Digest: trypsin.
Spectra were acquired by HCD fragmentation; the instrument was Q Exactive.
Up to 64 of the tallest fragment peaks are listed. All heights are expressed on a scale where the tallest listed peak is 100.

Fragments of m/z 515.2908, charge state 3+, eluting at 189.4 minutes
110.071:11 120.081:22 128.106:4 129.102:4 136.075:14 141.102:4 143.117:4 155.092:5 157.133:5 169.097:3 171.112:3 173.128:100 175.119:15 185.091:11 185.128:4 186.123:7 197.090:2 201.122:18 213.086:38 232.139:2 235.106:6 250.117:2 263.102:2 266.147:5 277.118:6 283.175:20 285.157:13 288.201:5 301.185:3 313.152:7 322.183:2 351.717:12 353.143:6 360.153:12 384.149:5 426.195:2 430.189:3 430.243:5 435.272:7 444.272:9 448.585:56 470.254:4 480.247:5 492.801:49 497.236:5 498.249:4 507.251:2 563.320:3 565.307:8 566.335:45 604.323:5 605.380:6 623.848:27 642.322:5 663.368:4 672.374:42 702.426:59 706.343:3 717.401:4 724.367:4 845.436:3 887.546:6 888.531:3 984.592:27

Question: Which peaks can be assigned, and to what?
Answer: imm. F 120.081; int GI-28 143.117; int GI 171.112; a2 173.128; y1 175.119; int PD-28 185.091; b2 201.122; int PD 213.086; int DF-28 235.106; int DF 263.102; int PK[Carbamidomethyl] 283.175; y2 322.183; y6^2+ 351.717; int PDF 360.153; int FPK[Carbamidomethyl] 430.243; y3 435.272; y7^2+ 444.272; y11^3+ 448.585; b8^2+ 470.254; y8^2+ 492.801; y9^2+ 566.335; y5 605.380; y10^2+ 623.848; int PDFPK[Carbamidomethyl] 642.322; y11-18^2+ 663.368; y11^2+ 672.374; y6 702.426; y7 887.546; y8 984.592

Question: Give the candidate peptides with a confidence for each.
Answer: SIPDFPK[Carbamidomethyl]PGILFR
Est. probability: 0.90
Other possibilities: none